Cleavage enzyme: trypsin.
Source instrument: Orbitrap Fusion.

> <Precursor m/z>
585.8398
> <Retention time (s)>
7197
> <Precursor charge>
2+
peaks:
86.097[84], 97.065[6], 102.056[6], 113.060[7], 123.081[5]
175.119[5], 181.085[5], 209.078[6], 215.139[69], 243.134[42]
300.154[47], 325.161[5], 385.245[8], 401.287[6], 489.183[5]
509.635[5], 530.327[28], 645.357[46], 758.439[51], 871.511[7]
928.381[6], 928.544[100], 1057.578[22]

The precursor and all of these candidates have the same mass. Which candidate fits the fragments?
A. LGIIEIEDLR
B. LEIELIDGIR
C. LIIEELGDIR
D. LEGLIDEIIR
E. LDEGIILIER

Option D, LEGLIDEIIR.

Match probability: 99%
Labelled peaks: 175.119 y(1), 401.287 y(3), 530.327 y(4), 645.357 y(5), 758.439 y(6), 871.511 y(7), 928.544 y(8), 1057.578 y(9), 243.134 b(2), 300.154 b(3), 215.139 a(2), 86.097 Imm-L/I, 102.056 Imm-E